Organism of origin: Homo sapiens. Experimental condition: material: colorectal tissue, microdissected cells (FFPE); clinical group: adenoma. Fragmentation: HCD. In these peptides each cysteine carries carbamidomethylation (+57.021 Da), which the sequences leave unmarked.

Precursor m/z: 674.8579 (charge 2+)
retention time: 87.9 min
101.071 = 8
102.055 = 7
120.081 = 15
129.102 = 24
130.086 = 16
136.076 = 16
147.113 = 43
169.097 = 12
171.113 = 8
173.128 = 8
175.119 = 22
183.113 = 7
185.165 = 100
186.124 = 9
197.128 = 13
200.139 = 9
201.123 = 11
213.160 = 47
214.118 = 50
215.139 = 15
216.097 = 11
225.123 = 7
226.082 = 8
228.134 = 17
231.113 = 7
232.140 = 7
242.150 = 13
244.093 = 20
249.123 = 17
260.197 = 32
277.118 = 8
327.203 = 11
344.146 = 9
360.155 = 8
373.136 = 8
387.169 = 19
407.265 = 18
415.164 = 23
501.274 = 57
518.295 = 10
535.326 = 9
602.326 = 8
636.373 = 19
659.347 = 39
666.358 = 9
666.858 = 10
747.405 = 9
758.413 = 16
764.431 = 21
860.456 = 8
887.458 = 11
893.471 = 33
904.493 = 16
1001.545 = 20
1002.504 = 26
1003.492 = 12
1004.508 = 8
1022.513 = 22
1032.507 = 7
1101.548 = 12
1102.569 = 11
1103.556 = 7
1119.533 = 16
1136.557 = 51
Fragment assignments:
m/z 147.11: y(1)
m/z 260.20: y(2)
m/z 407.27: y(3)
m/z 535.33: y(4)
m/z 636.37: y(5)
m/z 764.43: y(6)
m/z 893.47: y(7)
m/z 1022.51: y(8)
m/z 1136.56: y(9)
m/z 213.16: b(2)
m/z 327.20: b(3)
m/z 129.10: y(1)-18
m/z 130.09: y(1)-17
m/z 518.30: y(4)-17
m/z 747.41: y(6)-17
m/z 1004.51: y(8)-18
m/z 1119.53: y(9)-17
m/z 185.17: a(2)
m/z 200.14: internal-LN-28
m/z 216.10: internal-NE-28
m/z 226.08: internal-NE-18
m/z 228.13: internal-LN
m/z 244.09: internal-NE
m/z 373.14: internal-NEE
m/z 101.07: imm. Q
m/z 102.06: imm. E
m/z 120.08: imm. F
Likeliest peptide: VLNEEQTQFLK
Reliability: 0.99
Formula: C60H97N15O20 | Calculated monoisotopic mass: 1347.7034 Da | Bond coverage: 9 of 10 | From protein: Very long-chain specific acyl-CoA dehydrogenase, mitochondrial (ACADVL, P49748) | Observed mass: 1347.701 Da | Stretches of unproven order: V1-L2